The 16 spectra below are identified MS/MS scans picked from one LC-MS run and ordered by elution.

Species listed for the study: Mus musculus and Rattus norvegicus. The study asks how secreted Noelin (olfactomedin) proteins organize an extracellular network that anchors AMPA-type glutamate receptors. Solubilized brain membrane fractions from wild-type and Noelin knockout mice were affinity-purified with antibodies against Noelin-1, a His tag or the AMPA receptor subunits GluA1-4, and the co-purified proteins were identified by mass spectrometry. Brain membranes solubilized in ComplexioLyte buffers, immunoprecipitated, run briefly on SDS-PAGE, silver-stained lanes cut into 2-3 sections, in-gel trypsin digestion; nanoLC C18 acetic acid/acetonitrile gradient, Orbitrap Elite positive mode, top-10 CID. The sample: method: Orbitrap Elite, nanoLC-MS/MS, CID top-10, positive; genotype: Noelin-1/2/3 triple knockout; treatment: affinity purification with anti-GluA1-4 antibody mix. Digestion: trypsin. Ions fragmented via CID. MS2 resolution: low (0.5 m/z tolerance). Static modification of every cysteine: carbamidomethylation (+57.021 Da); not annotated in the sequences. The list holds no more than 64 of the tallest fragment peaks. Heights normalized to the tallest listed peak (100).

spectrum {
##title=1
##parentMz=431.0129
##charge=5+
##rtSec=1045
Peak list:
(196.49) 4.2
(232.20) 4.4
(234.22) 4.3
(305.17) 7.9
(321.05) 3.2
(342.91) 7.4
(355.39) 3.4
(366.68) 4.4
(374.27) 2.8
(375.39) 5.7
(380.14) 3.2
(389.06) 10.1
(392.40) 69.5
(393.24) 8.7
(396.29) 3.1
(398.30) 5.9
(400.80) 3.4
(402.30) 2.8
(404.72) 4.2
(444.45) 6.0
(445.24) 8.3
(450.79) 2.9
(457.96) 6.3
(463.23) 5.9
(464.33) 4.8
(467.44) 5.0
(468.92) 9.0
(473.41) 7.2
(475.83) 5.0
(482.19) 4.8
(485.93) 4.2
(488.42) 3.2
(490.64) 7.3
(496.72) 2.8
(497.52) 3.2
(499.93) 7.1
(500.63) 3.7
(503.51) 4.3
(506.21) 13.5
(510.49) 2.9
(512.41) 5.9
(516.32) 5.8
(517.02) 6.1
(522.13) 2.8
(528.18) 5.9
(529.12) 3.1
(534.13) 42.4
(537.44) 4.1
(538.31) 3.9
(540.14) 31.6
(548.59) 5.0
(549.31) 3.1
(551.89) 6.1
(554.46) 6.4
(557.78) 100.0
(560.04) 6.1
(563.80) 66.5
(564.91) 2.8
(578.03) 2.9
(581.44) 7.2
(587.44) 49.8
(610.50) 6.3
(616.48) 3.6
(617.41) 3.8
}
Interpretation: SSHGSSKPQEAPHSVTAASASK (confidence 0.99)
Modified residues: none
Chemical formula: C88H143N29O34
Mass error: -3.3 ppm
Matched intensity: 42%
Organism: Mus musculus
Residues the ladder does not order: S1-V15, S21-K22
Matched peaks:
y4+	392.40
y12++ or b17+++	563.80
b18+++	587.44
y6+	534.13
b15+++	506.21
y4+ isotope	393.24
y5-H2O+	445.24
y3+	305.17
y5+	463.23
y2+	234.22

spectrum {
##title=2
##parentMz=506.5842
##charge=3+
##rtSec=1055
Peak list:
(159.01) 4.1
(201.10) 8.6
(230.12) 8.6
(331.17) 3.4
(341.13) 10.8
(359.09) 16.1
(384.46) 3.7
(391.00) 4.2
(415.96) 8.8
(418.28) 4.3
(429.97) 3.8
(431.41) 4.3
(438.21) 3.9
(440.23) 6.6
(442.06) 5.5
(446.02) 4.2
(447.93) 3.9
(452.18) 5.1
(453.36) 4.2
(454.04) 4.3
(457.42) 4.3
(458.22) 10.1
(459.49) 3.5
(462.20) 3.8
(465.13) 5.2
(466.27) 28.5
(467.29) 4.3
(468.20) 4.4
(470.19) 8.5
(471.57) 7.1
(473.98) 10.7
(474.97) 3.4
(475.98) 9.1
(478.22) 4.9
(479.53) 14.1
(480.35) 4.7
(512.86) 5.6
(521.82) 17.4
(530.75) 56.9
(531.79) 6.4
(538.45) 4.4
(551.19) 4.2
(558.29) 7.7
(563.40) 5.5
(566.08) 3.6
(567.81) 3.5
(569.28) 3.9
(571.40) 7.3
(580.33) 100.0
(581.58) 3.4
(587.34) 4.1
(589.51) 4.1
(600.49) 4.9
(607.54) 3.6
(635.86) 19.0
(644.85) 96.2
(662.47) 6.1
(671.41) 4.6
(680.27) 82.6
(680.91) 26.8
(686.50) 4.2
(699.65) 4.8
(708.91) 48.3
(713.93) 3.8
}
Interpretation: TGAEVETGSQAKPDK (confidence 0.99)
Modified residues: none
Chemical formula: C62H104N18O26
Mass error: -4.0 ppm
Matched intensity: 67%
Organism: Mus musculus
Residues the ladder does not order: E4-V5, G8-Q10, A11-K15
Matched peaks:
y11++ or b12++	580.33
y12++	644.85
y13++	680.27
y10++	530.75
y14++	708.91
y9++	466.27
y12-H2O++	635.86
y10-H2O++	521.82
b4+ or y3+	359.09
b4-H2O+ or y3-H2O+	341.13
b5+	458.22
y8++	415.96
b3+	230.12
y4-NH3+	470.19
y5+	558.29
b5-H2O+	440.23
b2+	159.01

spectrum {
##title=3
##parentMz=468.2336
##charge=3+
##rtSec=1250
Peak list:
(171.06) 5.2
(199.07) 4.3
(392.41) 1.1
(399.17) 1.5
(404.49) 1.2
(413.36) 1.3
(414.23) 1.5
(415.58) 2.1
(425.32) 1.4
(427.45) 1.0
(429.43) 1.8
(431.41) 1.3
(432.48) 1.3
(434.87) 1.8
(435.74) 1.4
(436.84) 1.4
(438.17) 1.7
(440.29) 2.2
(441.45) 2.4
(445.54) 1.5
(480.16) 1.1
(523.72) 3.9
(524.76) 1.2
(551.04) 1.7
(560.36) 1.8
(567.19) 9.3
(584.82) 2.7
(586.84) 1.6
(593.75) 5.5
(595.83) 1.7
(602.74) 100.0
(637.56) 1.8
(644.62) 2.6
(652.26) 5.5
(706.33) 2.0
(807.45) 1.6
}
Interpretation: VVASSTGHLSDSSR (confidence 0.99)
Modified residues: none
Chemical formula: C56H95N19O23
Mass error: -4.2 ppm
Matched intensity: 74%
Residues the ladder does not order: S5-R14
Matched peaks:
y12++	602.74
y11++	567.19
y12-H2O++	593.75
y13++	652.26
a2+	171.06
b2+	199.07
y10++	523.72

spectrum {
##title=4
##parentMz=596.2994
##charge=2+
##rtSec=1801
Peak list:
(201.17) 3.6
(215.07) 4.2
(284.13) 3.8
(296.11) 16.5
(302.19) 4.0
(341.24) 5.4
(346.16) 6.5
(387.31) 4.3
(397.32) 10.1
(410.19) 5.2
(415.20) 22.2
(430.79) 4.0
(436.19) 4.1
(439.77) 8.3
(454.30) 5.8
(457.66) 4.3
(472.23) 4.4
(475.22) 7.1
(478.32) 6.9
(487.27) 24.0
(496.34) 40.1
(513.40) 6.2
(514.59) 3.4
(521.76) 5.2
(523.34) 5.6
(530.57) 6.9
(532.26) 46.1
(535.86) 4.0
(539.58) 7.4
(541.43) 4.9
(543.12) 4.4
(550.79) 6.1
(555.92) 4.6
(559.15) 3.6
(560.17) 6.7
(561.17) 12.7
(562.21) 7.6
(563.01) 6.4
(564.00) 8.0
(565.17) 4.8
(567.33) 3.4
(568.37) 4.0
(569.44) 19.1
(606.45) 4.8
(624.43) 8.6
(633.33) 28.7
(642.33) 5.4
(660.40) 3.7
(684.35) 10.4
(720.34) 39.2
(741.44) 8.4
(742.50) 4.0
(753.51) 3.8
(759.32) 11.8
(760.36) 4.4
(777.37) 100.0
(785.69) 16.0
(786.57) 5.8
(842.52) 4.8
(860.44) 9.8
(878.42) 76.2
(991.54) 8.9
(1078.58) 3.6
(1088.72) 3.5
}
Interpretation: LSITGSTGENGR (confidence 0.99)
Modified residues: none
Chemical formula: C47H82N16O20
Mass error: -4.1 ppm
Matched intensity: 66%
Residues the ladder does not order: N10-R12
Matched peaks:
y8+	777.37
y9+	878.42
y5+	532.26
y10++	496.34
y7+	720.34
y6+	633.33
y10-H2O++	487.27
b4+	415.20
b3-H2O+	296.11
y8-H2O+	759.32
b4-H2O+	397.32
y9-H2O+	860.44
y10+	991.54
y9++	439.77
y4+	475.22
y3+	346.16
b5-H2O+	454.30
b7-H2O+	642.33
b5+	472.23
a4+	387.31
y2-NH3+	215.07
b7+	660.40
b2+	201.17
y11+	1078.58

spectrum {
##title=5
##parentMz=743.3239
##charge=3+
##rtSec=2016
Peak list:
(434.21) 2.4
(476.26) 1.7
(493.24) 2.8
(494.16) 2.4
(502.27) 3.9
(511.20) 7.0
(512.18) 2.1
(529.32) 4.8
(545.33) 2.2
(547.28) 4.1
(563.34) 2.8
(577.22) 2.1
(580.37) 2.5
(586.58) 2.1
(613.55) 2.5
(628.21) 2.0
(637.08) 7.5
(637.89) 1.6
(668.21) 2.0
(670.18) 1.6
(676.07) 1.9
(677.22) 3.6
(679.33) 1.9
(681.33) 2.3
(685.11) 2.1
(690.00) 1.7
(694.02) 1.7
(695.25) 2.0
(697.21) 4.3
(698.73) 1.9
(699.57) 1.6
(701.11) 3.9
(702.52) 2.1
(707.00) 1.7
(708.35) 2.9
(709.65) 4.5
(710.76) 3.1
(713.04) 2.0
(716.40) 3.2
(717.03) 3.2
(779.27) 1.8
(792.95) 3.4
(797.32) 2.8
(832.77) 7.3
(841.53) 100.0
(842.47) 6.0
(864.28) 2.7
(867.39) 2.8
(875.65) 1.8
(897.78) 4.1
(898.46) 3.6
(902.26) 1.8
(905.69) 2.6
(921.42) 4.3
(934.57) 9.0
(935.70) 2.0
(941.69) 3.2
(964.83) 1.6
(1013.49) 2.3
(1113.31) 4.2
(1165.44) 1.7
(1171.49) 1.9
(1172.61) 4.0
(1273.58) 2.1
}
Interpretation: GSTTSIPSPQSDGGDPNQPDDR (confidence 0.90)
Modified residues: none
Chemical formula: C88H138N28O40
Mass error: -5.7 ppm
Matched intensity: 43%
Residues the ladder does not order: G1-T4, S8-G13, G14-Q18, P19-R22
Matched peaks:
y7+ or y16++	841.53
b6-H2O+	529.32
b6+	547.28
y4+	502.27
y15++	792.95
y18++	941.69
b5+	434.21
y9+	1013.49

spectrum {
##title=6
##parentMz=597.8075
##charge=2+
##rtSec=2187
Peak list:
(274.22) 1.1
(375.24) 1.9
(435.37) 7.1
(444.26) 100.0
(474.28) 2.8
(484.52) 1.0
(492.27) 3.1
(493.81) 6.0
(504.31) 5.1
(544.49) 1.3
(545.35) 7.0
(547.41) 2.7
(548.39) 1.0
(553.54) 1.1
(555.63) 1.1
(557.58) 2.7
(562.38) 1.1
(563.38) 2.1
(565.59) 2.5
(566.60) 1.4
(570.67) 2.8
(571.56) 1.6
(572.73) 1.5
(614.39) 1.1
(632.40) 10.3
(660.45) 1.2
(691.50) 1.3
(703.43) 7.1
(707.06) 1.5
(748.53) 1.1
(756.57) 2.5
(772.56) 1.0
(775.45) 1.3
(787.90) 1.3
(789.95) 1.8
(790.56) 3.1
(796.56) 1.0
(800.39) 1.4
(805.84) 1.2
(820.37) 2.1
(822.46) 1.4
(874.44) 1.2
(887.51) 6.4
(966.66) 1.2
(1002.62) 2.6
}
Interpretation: (-17.03)-QPVPSAQETVR (confidence 0.99)
Modified residues: cyclisation to pyroglutamate on the N-terminus
Chemical formula: C51H83N15O18
Mass error: -3.0 ppm
Matched intensity: 78%
Organism: Mus musculus
Residues the ladder does not order: Q1-P2, T9-R11
Matched peaks:
y8++	444.26
y5+	632.40
y8-H2O++	435.37
y6+	703.43
b6-H2O+	545.35
y8+	887.51
y9++	493.81
y4+	504.31
b5+	492.27
y7+	790.56
b5-H2O+	474.28
b10-H2O+	1002.62
b8+	820.37
b6+	563.38

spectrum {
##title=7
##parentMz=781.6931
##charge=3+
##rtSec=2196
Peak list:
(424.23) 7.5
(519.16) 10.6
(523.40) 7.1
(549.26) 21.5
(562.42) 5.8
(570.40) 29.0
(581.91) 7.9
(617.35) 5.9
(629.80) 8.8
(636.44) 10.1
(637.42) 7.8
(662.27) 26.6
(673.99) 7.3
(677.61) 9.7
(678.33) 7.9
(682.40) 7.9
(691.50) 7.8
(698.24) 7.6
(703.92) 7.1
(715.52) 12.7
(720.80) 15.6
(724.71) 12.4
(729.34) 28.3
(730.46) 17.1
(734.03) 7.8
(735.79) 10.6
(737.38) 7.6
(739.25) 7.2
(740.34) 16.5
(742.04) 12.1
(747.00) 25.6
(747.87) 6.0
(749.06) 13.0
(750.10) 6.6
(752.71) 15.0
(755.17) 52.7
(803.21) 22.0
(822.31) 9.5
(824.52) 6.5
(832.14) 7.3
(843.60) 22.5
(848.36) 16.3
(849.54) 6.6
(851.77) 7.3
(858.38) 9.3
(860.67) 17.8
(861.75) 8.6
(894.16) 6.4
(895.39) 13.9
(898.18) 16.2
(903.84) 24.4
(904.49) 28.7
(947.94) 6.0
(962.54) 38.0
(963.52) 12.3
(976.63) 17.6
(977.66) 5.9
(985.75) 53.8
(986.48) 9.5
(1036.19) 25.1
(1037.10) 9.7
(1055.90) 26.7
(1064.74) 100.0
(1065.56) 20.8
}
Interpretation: SQGTYSDTKENGINGELTSADR (confidence 0.99)
Modified residues: none
Chemical formula: C94H151N29O41
Mass error: -2.0 ppm
Matched intensity: 42%
Residues the ladder does not order: S1-Q2, T8-I13, G15-E16, T18-R22
Matched peaks:
y20++	1064.74
y18++	985.75
y9+	962.54
y6+	662.27
y19++	1036.19
y17++	903.84
y15++	803.21
y5+	549.26
y16++	860.67
y8+	848.36
b17++	898.18
y14++ or y21+++	752.71
y9+ isotope	963.52
b5-H2O+	519.16
b8-H2O+	822.31
b13++	691.50
b7+	739.25
y8+ isotope	849.54

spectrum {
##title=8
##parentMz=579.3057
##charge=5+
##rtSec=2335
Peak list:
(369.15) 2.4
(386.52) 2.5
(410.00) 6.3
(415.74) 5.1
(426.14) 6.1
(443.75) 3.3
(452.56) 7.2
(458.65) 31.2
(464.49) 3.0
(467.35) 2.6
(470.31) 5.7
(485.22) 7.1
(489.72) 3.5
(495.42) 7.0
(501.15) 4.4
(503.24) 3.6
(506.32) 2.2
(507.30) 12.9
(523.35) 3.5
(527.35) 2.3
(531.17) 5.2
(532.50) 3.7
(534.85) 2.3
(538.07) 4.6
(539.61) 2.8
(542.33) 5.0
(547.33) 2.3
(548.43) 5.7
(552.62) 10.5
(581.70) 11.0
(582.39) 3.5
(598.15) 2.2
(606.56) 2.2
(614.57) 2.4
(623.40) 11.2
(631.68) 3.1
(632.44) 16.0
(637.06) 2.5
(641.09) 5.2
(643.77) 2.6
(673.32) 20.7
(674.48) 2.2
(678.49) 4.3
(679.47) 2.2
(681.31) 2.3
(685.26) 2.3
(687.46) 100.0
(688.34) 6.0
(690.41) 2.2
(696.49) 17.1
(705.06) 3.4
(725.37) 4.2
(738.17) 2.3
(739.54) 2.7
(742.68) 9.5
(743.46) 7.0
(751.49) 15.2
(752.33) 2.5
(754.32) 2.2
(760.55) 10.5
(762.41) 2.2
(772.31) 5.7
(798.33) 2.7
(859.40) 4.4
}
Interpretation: TPALSPQRPLTTQQPQSGTLKEPDSSK (confidence 0.90)
Modified residues: none
Chemical formula: C123H206N36O44
Mass error: -2.3 ppm
Matched intensity: 45%
Residues the ladder does not order: T1-S5, P6-T11, P15-K27
Matched peaks:
y13++	687.46
y13+++	458.65
b13++	696.49
b12++	632.44
y14++ or b14-H2O++	751.49
b11++	581.70
b14++	760.55
b5+	470.31

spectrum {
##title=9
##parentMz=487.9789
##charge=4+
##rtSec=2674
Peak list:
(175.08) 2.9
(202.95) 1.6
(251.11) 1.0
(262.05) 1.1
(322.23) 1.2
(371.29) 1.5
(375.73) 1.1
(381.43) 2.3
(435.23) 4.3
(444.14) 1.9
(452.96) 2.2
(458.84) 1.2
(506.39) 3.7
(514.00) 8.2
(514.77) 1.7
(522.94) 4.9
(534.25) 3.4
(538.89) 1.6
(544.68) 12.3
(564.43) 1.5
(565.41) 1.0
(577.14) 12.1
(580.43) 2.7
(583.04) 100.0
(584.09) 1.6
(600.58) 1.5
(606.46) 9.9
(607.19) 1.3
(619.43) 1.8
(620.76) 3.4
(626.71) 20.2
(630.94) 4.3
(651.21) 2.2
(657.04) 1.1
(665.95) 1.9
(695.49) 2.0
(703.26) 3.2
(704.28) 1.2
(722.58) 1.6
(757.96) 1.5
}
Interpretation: AMDNKETDQHCLALFR (confidence 0.99)
Modified residues: only the fixed ones
Chemical formula: C81H129N25O27S2
Mass error: -3.4 ppm
Matched intensity: 69%
Organism: Mus musculus
Residues the ladder does not order: N4-K5, Q9-L12, L14-R16
Matched peaks:
y14+++	583.04
y15+++	626.71
y13+++	544.68
y8-H2O++ or y8-NH3++	514.00
y8++	522.94
y3+	435.23
y10++	630.94
y4+	506.39
y9++	580.43
y11++	695.49

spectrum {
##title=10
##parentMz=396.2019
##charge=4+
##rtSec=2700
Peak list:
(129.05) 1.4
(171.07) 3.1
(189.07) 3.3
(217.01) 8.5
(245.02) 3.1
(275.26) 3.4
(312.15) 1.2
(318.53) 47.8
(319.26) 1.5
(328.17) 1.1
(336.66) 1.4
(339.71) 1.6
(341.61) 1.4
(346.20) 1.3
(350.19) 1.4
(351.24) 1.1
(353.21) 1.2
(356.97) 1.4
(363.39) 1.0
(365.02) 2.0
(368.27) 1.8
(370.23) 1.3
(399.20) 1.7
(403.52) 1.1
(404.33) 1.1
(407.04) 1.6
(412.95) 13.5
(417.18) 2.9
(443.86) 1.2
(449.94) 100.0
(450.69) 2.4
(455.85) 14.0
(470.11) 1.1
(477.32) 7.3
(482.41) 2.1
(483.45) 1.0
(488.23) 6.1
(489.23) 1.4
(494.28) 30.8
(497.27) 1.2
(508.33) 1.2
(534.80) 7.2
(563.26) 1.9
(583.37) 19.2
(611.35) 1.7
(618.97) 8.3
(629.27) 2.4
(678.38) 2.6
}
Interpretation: TDEAPDFKEFVKR (confidence 0.99)
Modified residues: none
Chemical formula: C71H108N18O23
Mass error: -3.1 ppm
Matched intensity: 52%
Residues the ladder does not order: F7-K8, F10-R13
Matched peaks:
y7+++	318.53
y12+++	494.28
y9++	583.37
y11+++	455.85
y10+++	412.95
b2+	217.01
y10++	618.97
y7++	477.32
y8++	534.80
y4++	275.26
a2+	189.07
b4+	417.18
y5+	678.38
b6+	629.27

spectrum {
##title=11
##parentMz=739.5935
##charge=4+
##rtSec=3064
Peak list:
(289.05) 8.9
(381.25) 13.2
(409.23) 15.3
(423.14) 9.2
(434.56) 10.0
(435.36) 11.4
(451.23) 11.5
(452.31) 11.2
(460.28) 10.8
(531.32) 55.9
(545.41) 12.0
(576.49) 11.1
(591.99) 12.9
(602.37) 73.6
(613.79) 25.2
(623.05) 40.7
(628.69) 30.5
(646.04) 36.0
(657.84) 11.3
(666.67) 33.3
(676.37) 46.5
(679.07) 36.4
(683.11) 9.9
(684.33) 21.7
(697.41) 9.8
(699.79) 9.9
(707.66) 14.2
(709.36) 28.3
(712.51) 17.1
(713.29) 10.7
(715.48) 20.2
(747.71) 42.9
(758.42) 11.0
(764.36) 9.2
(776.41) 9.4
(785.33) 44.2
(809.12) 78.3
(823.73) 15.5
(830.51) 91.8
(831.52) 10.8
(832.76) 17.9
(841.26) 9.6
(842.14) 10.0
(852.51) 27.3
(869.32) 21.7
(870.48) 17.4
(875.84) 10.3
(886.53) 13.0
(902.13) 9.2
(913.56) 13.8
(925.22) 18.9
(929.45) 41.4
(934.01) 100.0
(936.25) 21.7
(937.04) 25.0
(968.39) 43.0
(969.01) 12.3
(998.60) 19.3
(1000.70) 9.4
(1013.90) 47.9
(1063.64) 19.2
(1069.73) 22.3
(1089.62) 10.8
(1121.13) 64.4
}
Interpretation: KNHEM(+15.99)LEGNERYEGYCVDLAAEIAK (confidence 0.98)
Modified residues: oxidation on M5
Chemical formula: C125H195N35O44S2
Mass error: -3.0 ppm
Matched intensity: 53%
Residues the ladder does not order: K1-G14, E22-K25
Matched peaks:
b15++	934.01
y8+	830.51
b20+++	809.12
y6+	602.37
b18++	1121.13
y5+	531.32
b16++	1013.90
b16+++	676.37
b19+++	785.33
b18+++	747.71
y9+	929.45
b15+++	623.05
b14++	852.51
y7+	715.48
b17++	1063.64
y10++	545.41
y10+	1089.62
y4+	460.28
y8+ isotope	831.52
y7-H2O+	697.41

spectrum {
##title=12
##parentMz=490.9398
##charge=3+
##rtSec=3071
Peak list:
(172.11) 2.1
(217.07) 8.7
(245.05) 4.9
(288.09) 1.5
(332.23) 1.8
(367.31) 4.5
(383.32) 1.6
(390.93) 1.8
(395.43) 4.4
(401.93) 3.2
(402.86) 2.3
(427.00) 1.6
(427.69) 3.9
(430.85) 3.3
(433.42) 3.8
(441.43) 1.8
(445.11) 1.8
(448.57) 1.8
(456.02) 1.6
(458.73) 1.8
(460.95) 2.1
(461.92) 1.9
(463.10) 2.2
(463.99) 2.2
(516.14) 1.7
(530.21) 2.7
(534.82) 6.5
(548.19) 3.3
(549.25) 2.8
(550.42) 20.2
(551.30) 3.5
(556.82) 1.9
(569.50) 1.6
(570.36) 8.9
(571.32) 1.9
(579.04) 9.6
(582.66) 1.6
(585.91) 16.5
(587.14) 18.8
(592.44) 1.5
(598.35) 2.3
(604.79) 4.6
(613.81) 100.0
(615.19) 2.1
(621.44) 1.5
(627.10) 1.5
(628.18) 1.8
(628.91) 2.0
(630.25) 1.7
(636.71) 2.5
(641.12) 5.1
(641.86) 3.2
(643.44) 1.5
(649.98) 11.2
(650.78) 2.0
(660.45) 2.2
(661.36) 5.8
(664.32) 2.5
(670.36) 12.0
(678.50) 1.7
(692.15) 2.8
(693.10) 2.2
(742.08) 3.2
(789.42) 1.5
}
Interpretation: MISALTSHLQTLR (confidence 0.99)
Modified residues: none
Chemical formula: C63H111N19O19S
Mass error: -3.3 ppm
Matched intensity: 41%
Residues the ladder does not order: L5-R13
Matched peaks:
y11++	613.81
y12++	670.36
y10++	570.36
a2+	217.07
y9++	534.82
b2+	245.05

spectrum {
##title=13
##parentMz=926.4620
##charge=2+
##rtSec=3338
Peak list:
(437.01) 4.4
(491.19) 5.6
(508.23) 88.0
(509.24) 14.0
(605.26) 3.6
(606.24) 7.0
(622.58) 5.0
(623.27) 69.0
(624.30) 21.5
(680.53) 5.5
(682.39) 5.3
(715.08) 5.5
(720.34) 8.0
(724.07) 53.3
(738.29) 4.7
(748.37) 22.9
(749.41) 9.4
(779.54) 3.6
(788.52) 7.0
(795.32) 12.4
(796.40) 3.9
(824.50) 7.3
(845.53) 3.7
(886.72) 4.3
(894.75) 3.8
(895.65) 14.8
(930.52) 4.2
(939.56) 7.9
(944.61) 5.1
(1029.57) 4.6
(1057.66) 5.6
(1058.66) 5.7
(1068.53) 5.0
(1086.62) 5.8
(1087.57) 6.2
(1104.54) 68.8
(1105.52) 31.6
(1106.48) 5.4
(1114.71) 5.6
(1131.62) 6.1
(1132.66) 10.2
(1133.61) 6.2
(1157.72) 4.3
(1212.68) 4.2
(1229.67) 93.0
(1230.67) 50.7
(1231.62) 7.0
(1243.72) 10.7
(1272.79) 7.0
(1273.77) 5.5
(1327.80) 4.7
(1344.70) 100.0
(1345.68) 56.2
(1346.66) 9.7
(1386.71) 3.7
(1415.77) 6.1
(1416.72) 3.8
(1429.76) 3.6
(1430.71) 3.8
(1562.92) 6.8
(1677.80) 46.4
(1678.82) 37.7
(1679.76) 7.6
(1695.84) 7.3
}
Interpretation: YLESVRPVLGDDAFDR (confidence 0.99)
Modified residues: none
Chemical formula: C82H126N22O27
Mass error: -3.7 ppm
Matched intensity: 83%
Organism: Mus musculus
Residues the ladder does not order: Y1-L2, V5-R6
Matched peaks:
b12+	1344.70
b11+	1229.67
y4+	508.23
y5+	623.27
y10+	1104.54
b12+ isotope	1345.68
y13++	724.07
b11+ isotope	1230.67
b15+	1677.80
b15+ isotope	1678.82
y10+ isotope	1105.52
b6+	748.37
y5+ isotope	624.30
y4+ isotope	509.24
y7+	795.32
y11-NH3+	1243.72
b6+ isotope	749.41
y14++	788.52
y5-NH3+	606.24
b14+	1562.92
y10-NH3+	1087.57
b13+	1415.77
y4-NH3+	491.19
b10+	1114.71
b9+	1057.66
y12++	680.53
b8+	944.61
y6+	738.29
a9+	1029.57
b11-NH3+	1212.68
y7+ isotope	796.40
b13+ isotope	1416.72
y13-NH3+ isotope	1430.71
b7+	845.53
y13-NH3+	1429.76
y5-H2O+	605.26

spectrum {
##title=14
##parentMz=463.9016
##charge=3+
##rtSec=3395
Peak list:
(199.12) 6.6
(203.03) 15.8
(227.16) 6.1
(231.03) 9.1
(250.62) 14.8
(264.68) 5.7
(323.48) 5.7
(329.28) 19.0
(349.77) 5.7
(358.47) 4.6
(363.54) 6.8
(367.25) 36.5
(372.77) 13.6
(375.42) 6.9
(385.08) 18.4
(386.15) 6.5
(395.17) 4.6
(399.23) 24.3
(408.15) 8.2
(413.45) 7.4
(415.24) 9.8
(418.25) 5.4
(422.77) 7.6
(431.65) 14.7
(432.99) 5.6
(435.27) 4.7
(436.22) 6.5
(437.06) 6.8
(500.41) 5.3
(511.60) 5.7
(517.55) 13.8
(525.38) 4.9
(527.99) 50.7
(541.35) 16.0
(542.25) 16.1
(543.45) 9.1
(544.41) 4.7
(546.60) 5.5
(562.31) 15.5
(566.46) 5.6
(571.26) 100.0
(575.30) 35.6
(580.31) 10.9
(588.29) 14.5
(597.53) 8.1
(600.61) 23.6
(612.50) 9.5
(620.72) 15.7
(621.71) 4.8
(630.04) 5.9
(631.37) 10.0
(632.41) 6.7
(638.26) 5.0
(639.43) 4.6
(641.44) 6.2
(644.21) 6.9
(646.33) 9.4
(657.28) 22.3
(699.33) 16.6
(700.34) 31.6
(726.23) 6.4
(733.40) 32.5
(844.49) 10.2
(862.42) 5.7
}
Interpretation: MVSPIESAEDLAK (confidence 0.99)
Modified residues: none
Chemical formula: C59H100N14O22S
Mass error: -2.0 ppm
Matched intensity: 50%
Residues the ladder does not order: S3-P4, E9-K13
Matched peaks:
y11-H2O++	571.26
y10-H2O++ or b5+	527.99
y7++	367.25
y5+	575.30
y7+	733.40
b8-H2O++	399.23
b6+	657.28
b6++	329.28
a2+	203.03
y8++	431.65
b7++	372.77
y11++	580.31
b4+	415.24
y6+	646.33
b2+	231.03
b8++	408.15
y12++	630.04
y8+	862.42

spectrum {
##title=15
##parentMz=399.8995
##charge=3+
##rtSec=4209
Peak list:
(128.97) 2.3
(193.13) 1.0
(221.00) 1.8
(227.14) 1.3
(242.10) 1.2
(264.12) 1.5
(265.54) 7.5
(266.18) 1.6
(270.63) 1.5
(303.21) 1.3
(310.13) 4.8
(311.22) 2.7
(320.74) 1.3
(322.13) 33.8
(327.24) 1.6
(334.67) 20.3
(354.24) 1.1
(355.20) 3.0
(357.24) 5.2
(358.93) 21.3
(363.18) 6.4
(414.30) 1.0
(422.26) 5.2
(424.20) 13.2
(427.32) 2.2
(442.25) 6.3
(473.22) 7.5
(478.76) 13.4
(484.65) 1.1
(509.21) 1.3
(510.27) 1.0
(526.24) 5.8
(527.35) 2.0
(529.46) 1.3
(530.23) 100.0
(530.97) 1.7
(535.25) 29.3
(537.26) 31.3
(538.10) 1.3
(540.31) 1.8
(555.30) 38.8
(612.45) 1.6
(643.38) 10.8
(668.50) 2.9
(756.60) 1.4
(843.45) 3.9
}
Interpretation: GAILSLLGYYK (confidence 0.99)
Modified residues: none
Chemical formula: C58H92N12O15
Mass error: -3.2 ppm
Matched intensity: 84%
Residues the ladder does not order: G1-A2, Y10-K11
Matched peaks:
y4+	530.23
b6+	555.30
y5++	322.13
b6-H2O+	537.26
y9++	535.25
b7++	334.67
y8++	478.76
b5-H2O+	424.20
y5+	643.38
y3+	473.22
y4++	265.54
b8++	363.18
b5+	442.25
y7++	422.26
y2+	310.13
y7+	843.45
b4+	355.20
b7+	668.50
b2+	128.97
b6-H2O+ isotope	538.10

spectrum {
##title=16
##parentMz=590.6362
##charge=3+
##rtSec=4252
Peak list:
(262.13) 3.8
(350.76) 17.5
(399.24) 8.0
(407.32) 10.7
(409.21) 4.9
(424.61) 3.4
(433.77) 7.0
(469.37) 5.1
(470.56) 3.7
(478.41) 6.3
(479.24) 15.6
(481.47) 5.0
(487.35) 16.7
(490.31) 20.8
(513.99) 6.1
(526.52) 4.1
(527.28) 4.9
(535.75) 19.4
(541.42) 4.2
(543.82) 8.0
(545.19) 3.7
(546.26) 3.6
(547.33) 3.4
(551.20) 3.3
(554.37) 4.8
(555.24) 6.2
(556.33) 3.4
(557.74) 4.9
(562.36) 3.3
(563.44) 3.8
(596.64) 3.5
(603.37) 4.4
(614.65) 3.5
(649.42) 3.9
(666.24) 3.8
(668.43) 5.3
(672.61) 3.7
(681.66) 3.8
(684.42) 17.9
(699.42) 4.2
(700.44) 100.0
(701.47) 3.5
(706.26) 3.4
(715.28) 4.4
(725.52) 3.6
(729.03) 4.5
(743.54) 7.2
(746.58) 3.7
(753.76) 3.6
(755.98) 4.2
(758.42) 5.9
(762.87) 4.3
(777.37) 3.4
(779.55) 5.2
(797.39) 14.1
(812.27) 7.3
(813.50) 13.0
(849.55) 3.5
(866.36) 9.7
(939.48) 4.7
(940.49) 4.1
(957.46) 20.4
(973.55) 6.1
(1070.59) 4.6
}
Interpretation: QPEESLLCLPEDIVK (confidence 0.90)
Modified residues: only the fixed ones
Chemical formula: C77H128N18O27S
Mass error: -2.8 ppm
Matched intensity: 56%
Organism: Mus musculus
Residues the ladder does not order: Q1-L6, E11-I13, V14-K15
Matched peaks:
y6+	700.44
b8+	957.46
b9++	535.75
b6+	684.42
y6++	350.76
y8++	487.35
b8++	479.24
b7+	797.39
y7+	813.50
y7++	407.32
b7++	399.24
y9++	543.82
y8+	973.55
b8-H2O+	939.48
b9+	1070.59
y5+	603.37
b13++	762.87
y6+ isotope	701.47